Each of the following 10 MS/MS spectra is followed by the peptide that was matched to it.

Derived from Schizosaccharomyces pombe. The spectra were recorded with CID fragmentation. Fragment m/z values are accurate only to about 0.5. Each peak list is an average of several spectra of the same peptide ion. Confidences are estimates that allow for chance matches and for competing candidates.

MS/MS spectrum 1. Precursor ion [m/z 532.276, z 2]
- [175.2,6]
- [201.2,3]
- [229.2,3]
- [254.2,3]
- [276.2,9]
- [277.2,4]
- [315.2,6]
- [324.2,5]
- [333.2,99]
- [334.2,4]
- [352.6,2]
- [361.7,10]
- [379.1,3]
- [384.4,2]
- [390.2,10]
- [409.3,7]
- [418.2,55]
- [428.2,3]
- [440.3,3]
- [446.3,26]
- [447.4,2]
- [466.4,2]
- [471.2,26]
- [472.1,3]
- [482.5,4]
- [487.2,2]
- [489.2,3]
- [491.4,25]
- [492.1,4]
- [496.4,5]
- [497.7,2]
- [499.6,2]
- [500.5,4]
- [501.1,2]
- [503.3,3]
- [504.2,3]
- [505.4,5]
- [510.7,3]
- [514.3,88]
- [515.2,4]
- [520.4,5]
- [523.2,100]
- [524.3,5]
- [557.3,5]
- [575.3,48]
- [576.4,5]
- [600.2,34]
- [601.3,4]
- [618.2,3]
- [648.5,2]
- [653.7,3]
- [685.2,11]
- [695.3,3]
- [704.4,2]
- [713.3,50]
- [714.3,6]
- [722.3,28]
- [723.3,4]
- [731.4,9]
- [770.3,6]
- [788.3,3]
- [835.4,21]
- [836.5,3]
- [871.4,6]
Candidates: {"EVLM[Oxidation]EIGTR": "99%"}
Modifications: oxidation on M4
Elemental formula: C44H78N12O16S
Share of listed intensity explained: 72%
Identified fragments:
ion	m/z
y1	175.2
a2	201.2
b2	229.2
y2	276.2
y3-H2O	315.2
b3-H2O	324.2
y3	333.2
y6++	361.7
y7++	418.2
y4-H2O	428.2
y4	446.3
y4 isotope	447.4
b4-H2O	471.2
b4-H2O isotope	472.1
b4	489.2
parent-H2O++	523.2
y5-H2O	557.3
y5	575.3
y5 isotope	576.4
b5-H2O	600.2
b5-H2O isotope	601.3
b5	618.2
y6-H2O	704.4
b6-H2O	713.3
b6-H2O isotope	714.3
y6	722.3
y6 isotope	723.3
b6	731.4
b7-H2O	770.3
y7	835.4
y7 isotope	836.5
b8-H2O	871.4

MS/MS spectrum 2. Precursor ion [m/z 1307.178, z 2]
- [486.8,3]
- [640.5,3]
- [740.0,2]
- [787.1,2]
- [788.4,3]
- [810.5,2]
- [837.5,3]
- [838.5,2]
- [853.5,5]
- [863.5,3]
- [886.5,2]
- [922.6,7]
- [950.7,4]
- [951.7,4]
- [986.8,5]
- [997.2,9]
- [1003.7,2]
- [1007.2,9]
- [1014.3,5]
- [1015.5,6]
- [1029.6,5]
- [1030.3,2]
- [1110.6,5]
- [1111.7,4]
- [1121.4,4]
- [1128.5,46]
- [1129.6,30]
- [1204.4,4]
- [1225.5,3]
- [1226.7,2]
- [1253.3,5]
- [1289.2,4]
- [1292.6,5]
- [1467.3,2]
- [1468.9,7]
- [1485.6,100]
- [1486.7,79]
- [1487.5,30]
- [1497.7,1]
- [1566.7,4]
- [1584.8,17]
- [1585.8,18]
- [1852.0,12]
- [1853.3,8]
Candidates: {"IFLIDC[Carbamidomethyl]PGIVPPSSNDSDAELLLK": "90%"}
Modifications: carbamidomethylation on C6
Elemental formula: C117H189N27O38S
Share of listed intensity explained: 69%
Identified fragments:
ion	m/z
y9	1003.7
b9	1029.6
b10-H2O	1110.6
b10-H2O isotope	1111.7
b10	1128.5
b10 isotope	1129.6
y11	1204.4
b11	1225.5
b11 isotope	1226.7
y14	1485.6
y14 isotope	1486.7
y15-H2O	1566.7
y15	1584.8
y15 isotope	1585.8
y18	1852.0

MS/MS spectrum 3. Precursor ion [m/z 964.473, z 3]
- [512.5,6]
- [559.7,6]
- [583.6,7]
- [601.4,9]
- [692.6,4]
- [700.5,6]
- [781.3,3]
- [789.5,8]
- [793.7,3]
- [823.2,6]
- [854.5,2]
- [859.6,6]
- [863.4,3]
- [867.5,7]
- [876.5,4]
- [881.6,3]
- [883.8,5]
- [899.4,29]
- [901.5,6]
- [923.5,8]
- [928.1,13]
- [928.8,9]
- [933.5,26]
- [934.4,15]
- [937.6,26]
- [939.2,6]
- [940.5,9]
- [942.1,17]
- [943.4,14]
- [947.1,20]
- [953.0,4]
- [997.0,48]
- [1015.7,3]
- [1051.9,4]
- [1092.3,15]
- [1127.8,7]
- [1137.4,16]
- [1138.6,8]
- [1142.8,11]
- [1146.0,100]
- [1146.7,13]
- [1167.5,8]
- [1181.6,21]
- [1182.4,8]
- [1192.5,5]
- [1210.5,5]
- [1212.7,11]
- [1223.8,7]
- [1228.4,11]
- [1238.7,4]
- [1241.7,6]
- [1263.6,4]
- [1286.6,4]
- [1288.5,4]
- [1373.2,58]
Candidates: {"ESSILAPSNPPFETESITDSTEIEGIK": "90%"}
Modifications: none
Elemental formula: C125H199N29O49
Share of listed intensity explained: 50%
Identified fragments:
ion	m/z
b6	601.4
y7	789.5
y8	876.5
b9	899.4
b18-H2O++	942.1
y18++	997.0
y10	1092.3
y21-H2O++ or y21-NH3++	1137.4
y21++	1146.0
y22++	1181.6
a12	1212.7
b26++	1373.2

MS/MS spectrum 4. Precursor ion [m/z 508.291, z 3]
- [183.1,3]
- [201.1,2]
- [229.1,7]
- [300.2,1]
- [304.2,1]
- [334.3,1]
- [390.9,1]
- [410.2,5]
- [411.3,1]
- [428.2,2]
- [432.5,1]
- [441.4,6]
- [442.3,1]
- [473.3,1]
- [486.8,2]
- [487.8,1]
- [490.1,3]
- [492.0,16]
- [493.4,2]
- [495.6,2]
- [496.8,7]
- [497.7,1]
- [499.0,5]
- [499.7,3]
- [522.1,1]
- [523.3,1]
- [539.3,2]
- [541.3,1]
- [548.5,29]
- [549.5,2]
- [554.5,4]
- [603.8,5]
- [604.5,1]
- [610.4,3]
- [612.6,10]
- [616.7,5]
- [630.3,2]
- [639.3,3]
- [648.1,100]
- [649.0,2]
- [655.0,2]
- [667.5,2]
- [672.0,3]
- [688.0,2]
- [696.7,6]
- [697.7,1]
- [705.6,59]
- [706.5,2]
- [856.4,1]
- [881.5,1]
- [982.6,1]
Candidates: {"IDAQLTTLLLHER": "99%"}
Modifications: none
Elemental formula: C67H115N19O21
Share of listed intensity explained: 72%
Identified fragments:
ion	m/z
a2	201.1
b2	229.1
b4-H2O	410.2
b4-H2O isotope	411.3
b4	428.2
y8++	492.0
y9++	548.5
y4	554.5
b11++	610.4
y10++	612.6
y11++	648.1
y12++	705.6

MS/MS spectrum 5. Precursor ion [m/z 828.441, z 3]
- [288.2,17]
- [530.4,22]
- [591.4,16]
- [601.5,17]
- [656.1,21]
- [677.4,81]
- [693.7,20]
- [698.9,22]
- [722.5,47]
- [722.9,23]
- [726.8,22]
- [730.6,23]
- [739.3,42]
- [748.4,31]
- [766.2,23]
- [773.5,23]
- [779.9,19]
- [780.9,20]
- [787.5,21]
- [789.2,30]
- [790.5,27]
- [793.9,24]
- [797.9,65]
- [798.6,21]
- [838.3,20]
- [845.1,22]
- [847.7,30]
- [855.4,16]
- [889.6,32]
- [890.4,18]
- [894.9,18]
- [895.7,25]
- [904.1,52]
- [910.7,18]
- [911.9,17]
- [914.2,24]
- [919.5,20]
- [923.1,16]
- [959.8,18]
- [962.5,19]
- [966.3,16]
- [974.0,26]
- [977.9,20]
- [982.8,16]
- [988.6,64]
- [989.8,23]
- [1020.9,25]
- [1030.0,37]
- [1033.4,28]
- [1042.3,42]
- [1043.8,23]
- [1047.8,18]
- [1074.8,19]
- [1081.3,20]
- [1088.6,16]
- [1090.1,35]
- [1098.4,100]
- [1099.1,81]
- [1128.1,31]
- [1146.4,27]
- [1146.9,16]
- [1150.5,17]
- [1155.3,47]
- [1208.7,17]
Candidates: {"ALENC[Carbamidomethyl]HLQNQTSVVVLFELLR": "99%"}
Modifications: carbamidomethylation on C5
Elemental formula: C109H179N31O33S
Share of listed intensity explained: 42%
Identified fragments:
ion	m/z
y2	288.2
y4	530.4
y5	677.4
b12++	698.9
b13++	748.4
y6-NH3	773.5
y6	790.5
b14++	797.9
b7	838.3
b15++	847.7
y7	889.6
y7 isotope	890.4
b16++	904.1
b8	966.3
b17++	977.9
y8	988.6
b18++	1042.3
b19++	1098.4
y19++	1150.5
b20++	1155.3
b10	1208.7

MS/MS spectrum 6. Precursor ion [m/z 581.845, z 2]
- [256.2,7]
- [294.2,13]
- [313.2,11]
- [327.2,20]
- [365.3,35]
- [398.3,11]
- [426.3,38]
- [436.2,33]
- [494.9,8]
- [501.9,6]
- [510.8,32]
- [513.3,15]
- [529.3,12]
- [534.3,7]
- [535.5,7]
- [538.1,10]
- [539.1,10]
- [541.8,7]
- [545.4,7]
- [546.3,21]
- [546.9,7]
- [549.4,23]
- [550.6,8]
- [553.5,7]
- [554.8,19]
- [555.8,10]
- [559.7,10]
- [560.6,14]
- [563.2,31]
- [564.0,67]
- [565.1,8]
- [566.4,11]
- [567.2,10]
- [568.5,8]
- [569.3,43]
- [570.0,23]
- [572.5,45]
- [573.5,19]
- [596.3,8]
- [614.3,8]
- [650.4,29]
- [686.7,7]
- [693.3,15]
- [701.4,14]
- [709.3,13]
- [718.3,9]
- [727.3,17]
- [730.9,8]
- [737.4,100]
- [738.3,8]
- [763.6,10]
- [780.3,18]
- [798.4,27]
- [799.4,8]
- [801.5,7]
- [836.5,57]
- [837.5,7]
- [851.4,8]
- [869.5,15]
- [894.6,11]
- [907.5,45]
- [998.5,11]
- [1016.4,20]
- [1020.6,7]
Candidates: {"AAIAVSTIAAFK": "99%"}
Modifications: none
Elemental formula: C54H91N13O15
Share of listed intensity explained: 57%
Identified fragments:
ion	m/z
b3	256.2
y2	294.2
b4	327.2
y3	365.3
a5	398.3
b5	426.3
y4	436.2
y10-H2O++	501.9
y10++	510.8
b6	513.3
y11++	546.3
y5	549.4
y5 isotope	550.6
parent-H2O++	572.5
b7-H2O	596.3
b7	614.3
y6	650.4
b8	727.3
y7	737.4
y7 isotope	738.3
b9	798.4
b9 isotope	799.4
y8	836.5
y8 isotope	837.5
b10-H2O	851.4
b10	869.5
y9	907.5
b11-H2O	998.5
y10	1020.6

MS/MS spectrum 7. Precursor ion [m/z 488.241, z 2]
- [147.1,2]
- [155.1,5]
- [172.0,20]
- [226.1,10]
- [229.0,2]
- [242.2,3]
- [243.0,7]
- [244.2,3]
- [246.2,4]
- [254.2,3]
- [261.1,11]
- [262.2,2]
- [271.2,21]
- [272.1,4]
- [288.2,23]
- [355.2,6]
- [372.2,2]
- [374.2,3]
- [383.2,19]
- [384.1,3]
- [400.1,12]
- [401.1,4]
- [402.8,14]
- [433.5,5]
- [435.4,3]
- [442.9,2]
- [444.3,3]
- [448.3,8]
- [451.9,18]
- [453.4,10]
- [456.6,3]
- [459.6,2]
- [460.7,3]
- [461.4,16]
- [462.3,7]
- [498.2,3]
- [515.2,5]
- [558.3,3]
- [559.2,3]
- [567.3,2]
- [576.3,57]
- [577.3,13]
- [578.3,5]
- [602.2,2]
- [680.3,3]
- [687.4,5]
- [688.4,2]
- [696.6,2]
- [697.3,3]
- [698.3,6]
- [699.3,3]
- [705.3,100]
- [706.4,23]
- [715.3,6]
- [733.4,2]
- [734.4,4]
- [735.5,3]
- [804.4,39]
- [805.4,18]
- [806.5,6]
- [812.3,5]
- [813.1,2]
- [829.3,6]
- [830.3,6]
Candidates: {"GNVEDSLNK": "99%"}
Modifications: none
Elemental formula: C39H66N12O17
Share of listed intensity explained: 72%
Identified fragments:
ion	m/z
y1	147.1
b2-NH3	155.1
b2	172.0
y2	261.1
b3	271.2
a4	372.2
y3	374.2
b4-NH3	383.2
b4-NH3 isotope	384.1
b4	400.1
b4 isotope	401.1
y7++	402.8
y4-NH3	444.3
y4	461.4
b5-NH3	498.2
b5	515.2
y5-H2O	558.3
y5-NH3	559.2
y5	576.3
y5 isotope	577.3
b6	602.2
b7-H2O	697.3
b7-NH3	698.3
b7-NH3 isotope	699.3
y6	705.3
y6 isotope	706.4
b7	715.3
y7	804.4
y7 isotope	805.4
b8-NH3	812.3
b8	829.3

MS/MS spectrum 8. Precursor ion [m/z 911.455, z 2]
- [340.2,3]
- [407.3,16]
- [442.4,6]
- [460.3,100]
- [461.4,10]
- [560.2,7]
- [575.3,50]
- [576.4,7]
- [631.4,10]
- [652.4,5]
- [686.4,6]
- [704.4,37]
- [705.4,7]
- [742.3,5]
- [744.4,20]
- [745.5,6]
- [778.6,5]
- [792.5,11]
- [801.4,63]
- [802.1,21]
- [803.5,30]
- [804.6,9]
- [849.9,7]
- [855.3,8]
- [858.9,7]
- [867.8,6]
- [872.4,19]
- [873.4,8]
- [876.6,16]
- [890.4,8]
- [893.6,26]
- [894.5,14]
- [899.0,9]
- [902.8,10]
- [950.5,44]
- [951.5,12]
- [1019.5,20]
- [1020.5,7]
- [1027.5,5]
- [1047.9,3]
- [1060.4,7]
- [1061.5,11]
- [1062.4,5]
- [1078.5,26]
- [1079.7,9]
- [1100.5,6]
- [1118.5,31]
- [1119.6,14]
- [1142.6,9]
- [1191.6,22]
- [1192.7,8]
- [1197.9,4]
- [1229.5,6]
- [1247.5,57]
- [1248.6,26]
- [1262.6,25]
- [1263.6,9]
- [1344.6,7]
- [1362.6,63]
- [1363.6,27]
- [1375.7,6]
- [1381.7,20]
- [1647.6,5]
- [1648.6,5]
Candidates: {"GYPEIALQFVEDPSTR": "99%"}
Modifications: none
Elemental formula: C82H124N20O27
Share of listed intensity explained: 80%
Identified fragments:
ion	m/z
y4	460.3
y4 isotope	461.4
b5	560.2
y5	575.3
y5 isotope	576.4
b6	631.4
y6-H2O	686.4
y6	704.4
y6 isotope	705.4
b7	744.4
b7 isotope	745.5
y14-H2O++	792.5
y14++	801.4
y7	803.5
y7 isotope	804.6
b8-NH3	855.3
b8	872.4
b8 isotope	873.4
y8	950.5
y8 isotope	951.5
b9	1019.5
b9 isotope	1020.5
y9-H2O	1060.4
y9-NH3	1061.5
y9-NH3 isotope	1062.4
y9	1078.5
y9 isotope	1079.7
b10-H2O	1100.5
b10	1118.5
b10 isotope	1119.6
y10	1191.6
y10 isotope	1192.7
b11-H2O	1229.5
b11	1247.5
b11 isotope	1248.6
y11	1262.6
y11 isotope	1263.6
b12-H2O	1344.6
b12	1362.6
b12 isotope	1363.6
y12	1375.7

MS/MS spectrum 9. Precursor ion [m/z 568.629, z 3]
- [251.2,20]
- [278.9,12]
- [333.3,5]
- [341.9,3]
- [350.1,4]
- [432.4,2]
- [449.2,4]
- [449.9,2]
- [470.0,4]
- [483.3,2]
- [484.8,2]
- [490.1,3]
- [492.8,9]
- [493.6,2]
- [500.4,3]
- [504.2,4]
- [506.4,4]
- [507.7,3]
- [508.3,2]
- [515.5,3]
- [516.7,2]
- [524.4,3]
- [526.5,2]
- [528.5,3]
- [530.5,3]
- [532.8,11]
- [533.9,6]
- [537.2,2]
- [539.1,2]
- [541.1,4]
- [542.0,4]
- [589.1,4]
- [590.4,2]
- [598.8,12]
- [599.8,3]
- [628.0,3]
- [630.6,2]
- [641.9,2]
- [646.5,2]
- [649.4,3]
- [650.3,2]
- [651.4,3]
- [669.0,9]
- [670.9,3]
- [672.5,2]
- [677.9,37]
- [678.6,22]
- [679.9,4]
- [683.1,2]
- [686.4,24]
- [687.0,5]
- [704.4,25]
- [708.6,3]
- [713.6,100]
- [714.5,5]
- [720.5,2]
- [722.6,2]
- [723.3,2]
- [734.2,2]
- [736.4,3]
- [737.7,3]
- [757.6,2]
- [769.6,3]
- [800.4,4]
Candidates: {"DYAGTVISGASHLVGTR": "99%"}
Modifications: none
Elemental formula: C73H118N22O25
Share of listed intensity explained: 58%
Identified fragments:
ion	m/z
a2	251.2
b2	278.9
b3	350.1
y10++	492.8
b5	508.3
y12++	598.8
y14-H2O++	669.0
y14++	677.9
b14++	686.4
y15-H2O++	704.4
y15++	713.6

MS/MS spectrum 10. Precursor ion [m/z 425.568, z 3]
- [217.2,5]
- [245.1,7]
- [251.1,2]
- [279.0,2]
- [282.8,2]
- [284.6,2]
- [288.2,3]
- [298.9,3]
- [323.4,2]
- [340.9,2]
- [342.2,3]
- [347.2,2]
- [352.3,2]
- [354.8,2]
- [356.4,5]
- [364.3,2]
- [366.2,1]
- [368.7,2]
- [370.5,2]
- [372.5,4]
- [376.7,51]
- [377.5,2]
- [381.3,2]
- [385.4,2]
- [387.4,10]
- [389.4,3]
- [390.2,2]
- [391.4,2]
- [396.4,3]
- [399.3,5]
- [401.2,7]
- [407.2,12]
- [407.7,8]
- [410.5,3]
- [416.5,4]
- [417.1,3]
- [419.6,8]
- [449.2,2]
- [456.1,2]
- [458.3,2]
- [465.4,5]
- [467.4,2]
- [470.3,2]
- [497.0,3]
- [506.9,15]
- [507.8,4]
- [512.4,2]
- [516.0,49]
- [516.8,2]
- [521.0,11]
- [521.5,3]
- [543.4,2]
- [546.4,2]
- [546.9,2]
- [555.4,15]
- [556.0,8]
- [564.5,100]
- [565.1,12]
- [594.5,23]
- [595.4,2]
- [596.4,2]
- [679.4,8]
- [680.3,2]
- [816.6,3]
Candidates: {"FPTLHDYLLR": "99%"}
Modifications: none
Elemental formula: C61H91N15O15
Share of listed intensity explained: 62%
Identified fragments:
ion	m/z
a2	217.2
b2	245.1
y2	288.2
b5++	298.9
b6++	356.4
y9+++	376.7
y3	401.2
parent-H2O+++	419.6
y7++	465.4
y8-H2O++	506.9
y8++	516.0
y9-H2O++	555.4
y9++ or y4	564.5
y5	679.4
y5 isotope	680.3
y6	816.6